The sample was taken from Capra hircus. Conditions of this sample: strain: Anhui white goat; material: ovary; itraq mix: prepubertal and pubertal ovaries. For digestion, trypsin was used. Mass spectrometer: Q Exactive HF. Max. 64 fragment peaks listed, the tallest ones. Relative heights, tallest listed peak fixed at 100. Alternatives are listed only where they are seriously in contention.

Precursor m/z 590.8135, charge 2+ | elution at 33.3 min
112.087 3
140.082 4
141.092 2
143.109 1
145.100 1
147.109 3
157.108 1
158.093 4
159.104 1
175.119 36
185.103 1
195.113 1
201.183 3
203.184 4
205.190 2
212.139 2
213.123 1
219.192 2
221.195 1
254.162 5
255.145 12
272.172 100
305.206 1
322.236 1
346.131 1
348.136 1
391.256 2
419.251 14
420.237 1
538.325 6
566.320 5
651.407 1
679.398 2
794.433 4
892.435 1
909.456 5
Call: (itraq8)-NFLDDPR (firm)
PTMs: an iTRAQ 8-plex tag on the N-terminus | Matched intensity: 85% | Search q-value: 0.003 | Precursor neutral mass: 1179.612 Da | Order not shown by the fragments: none
Peak identities: 112.09 is imm(R-17), 157.11 is y1-18, 158.09 is y1-17, 175.12 is y1, 254.16 is y2-18, 255.15 is y2-17, 272.17 is y2, 391.26 is a1, 419.25 is b1, 538.33 is a2, 566.32 is b2, 651.41 is a3, 679.40 is b3, 794.43 is b4, 892.44 is b5-17, 909.46 is b5